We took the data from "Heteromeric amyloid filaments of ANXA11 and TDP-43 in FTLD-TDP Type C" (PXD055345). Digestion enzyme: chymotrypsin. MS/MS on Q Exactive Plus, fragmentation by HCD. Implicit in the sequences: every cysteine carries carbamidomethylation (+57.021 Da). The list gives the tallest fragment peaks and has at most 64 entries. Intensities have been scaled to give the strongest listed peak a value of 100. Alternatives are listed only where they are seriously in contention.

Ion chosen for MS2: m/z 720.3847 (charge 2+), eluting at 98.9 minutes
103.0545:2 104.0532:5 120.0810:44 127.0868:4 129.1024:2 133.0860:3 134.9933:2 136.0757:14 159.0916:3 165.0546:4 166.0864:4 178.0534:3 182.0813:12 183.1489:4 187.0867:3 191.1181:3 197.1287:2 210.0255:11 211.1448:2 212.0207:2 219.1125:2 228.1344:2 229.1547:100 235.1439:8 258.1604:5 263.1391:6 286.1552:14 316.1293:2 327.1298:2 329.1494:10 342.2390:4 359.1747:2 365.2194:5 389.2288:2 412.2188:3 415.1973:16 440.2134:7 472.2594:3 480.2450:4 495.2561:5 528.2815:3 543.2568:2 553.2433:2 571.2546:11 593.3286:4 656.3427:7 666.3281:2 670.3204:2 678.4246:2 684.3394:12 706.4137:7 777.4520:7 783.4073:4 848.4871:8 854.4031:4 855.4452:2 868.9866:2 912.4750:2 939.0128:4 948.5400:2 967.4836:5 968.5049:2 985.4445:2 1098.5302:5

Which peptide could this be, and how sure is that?
VWEIPDGGLMLPL (prob. 0.99)

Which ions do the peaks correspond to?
[(229.1547, "y2"), (415.1973, "b3"), (286.1552, "b2"), (571.2546, "int PDGGLM"), (440.2134, "int PDGGL"), (1098.5302, "b10"), (967.4836, "b9"), (258.1604, "a2"), (104.0532, "Imm-M"), (854.4031, "b8"), (342.2390, "y3"), (528.2815, "b4"), (159.0916, "Imm-W"), (327.1298, "int PDGG"), (359.1747, "int GGLM"), (211.1448, "y2-H2O"), (228.1344, "int GGL")]

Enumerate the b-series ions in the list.
b2, b3, b4, b8, b9 and b10.

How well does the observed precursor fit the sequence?
The calculated m/z is 720.3838, so the error is +1.3 ppm.

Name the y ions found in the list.
y2 and y3.